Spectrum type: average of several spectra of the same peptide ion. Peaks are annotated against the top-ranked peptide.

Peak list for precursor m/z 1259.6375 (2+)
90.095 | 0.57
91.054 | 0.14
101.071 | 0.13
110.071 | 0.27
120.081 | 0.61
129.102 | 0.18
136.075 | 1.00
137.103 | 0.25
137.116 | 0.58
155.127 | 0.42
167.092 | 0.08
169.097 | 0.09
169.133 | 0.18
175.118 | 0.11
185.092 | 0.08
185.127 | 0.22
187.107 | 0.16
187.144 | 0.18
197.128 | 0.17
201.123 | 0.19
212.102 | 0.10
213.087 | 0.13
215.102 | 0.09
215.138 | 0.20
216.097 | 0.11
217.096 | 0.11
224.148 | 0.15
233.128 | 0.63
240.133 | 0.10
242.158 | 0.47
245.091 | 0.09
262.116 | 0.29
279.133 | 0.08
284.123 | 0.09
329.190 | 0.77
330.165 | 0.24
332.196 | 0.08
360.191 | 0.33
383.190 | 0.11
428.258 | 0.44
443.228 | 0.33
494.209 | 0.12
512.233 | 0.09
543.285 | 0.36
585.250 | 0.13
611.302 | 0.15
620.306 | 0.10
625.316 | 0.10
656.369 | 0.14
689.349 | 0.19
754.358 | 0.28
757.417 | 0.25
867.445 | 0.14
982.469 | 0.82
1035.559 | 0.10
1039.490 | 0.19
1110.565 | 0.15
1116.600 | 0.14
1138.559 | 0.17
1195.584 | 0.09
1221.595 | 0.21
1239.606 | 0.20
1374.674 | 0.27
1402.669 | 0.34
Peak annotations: 136.075 Y immonium, 137.116 y(1)-18, 155.127 y(1), 169.097 internal VS-18, 187.107 internal VS, 187.144 internal TI-28, 197.128 internal TI-18, 201.123 internal VT, 215.102 internal DV, 215.138 internal TI, 224.148 y(2)-18, 242.158 y(2), 329.190 y(3), 330.165 internal TID, 360.191 internal PYV, 383.190 b(3), 428.258 y(4), 512.233 b(4), 543.285 y(5), 611.302 b(11)-18^2+, 620.306 b(11)^2+, 625.316 b(5), 656.369 y(6), 689.349 internal PYVTID, 754.358 b(6), 757.417 y(7), 867.445 b(7), 982.469 b(8), 1039.490 b(9), 1110.565 a(10), 1116.600 y(10), 1138.559 b(10), 1221.595 b(11)-18, 1239.606 b(11), 1374.674 a(12), 1402.669 b(12)
Proposed sequence: TDR[Label:13C(6)15N(4)]EIELDGVTYPYVTIDVSSK[Label:13C(6)15N(2)]
Assignment confidence: very strong
Next best: none
Modified residues: a heavy SILAC label on R3 and a heavy SILAC label on K22
Explained intensity: 65%
From protein: Large ribosomal subunit protein bL31B (ykgM, P0A7N1)
Position in protein: 31-52
Organism: Escherichia coli
Order not shown by the fragments: T1-R3, P13-V15

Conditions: The sample comes from Escherichia coli. Fragmentation: HCD.